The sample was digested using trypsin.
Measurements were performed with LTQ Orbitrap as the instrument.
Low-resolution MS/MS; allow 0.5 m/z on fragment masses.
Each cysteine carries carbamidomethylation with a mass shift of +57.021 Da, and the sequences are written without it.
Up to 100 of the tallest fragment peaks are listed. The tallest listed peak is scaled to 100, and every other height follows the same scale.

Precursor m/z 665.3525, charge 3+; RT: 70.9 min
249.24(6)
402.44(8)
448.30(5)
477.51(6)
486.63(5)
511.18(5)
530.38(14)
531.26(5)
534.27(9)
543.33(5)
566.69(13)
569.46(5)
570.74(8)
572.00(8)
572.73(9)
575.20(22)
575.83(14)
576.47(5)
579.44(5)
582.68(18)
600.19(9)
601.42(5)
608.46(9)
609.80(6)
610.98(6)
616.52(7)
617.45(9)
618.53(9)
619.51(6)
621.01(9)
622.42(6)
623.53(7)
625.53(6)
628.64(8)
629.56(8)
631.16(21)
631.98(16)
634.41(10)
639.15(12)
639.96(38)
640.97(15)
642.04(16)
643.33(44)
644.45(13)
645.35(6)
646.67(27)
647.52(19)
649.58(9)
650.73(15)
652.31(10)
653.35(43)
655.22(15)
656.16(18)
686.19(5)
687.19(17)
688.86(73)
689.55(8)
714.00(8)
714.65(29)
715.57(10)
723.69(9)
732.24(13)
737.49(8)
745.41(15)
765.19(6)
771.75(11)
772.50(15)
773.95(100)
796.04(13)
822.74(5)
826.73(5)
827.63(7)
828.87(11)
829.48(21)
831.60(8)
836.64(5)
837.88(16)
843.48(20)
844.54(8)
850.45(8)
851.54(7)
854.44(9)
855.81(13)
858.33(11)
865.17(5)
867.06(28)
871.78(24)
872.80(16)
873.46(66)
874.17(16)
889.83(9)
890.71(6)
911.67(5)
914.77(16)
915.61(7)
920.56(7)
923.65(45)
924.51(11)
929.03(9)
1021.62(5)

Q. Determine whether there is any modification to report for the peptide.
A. Yes, this peptide has a heavy SILAC label on K18.

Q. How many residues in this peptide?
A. 18 residues.

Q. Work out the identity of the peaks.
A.
y12++: 688.86
y13++ +L: 745.41
y14++ +G: 773.95
y15++ +Q: 837.88
y16++ +A: 873.46
y17++ +T: 923.65
b2 +FT: 249.24
b4 +AQ: 448.30
b15++: 836.64
y10++ or y16+++: 582.68

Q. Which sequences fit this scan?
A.
1. FTAQGLPDLNHSQVYAVK(+6.02) | secure

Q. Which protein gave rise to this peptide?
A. Regulator of nonsense transcripts 1 (Upf1, Q9EPU0), residues 469 to 486.